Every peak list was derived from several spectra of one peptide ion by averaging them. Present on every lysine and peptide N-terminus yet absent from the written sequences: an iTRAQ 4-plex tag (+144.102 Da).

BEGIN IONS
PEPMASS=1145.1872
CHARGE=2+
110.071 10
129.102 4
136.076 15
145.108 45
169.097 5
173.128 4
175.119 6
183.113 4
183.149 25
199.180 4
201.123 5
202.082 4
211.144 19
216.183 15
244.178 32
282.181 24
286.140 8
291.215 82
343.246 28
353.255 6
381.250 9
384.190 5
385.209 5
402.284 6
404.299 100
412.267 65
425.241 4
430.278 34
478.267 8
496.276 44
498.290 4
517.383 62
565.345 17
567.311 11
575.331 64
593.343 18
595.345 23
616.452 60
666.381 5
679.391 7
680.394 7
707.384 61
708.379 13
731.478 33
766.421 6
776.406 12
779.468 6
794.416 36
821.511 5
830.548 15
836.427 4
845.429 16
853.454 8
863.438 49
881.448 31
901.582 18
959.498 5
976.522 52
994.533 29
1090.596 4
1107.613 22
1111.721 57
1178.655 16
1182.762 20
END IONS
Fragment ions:
291.215  y1
404.299  y2
517.383  y3
616.452  y4
731.478  y5
830.548  y6
901.582  y7
1111.721  y9
1182.762  y10
244.178  b1
343.246  b2
430.278  b3
593.343  b4
707.384  b5
794.416  b6
881.448  b7
994.533  b8
1107.613  b9
1178.655  b10
412.267  b3-H2O
575.331  b4-H2O
776.406  b6-H2O
863.438  b7-H2O
976.522  b8-H2O
1090.596  b9-NH3
216.183  a1
402.284  a3
565.345  a4
679.391  a5
766.421  a6
853.454  a7
169.097  internal AP
173.128  internal SL-CO
183.113  internal SL-H2O
183.149  internal PI-CO
201.123  internal SL
202.082  internal NS
211.144  internal PI
282.181  internal LAP
286.140  internal AVD
381.250  internal PIAV
385.209  internal AVDV
496.276  internal PIAVD
595.345  internal PIAVDV
136.076  imm(Y)
145.108  whole tag
708.379  b5 13C
Interpretation: VVSYNSSLLAPIAVDVILK (near certain, 99%)
Calculated mass: 2288.3599 Da
Share of listed intensity explained: 92%
Backbone bonds with an ion: 17 of 18

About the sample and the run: The biological source of the sample is Plasmodium falciparum. These are HCD spectra.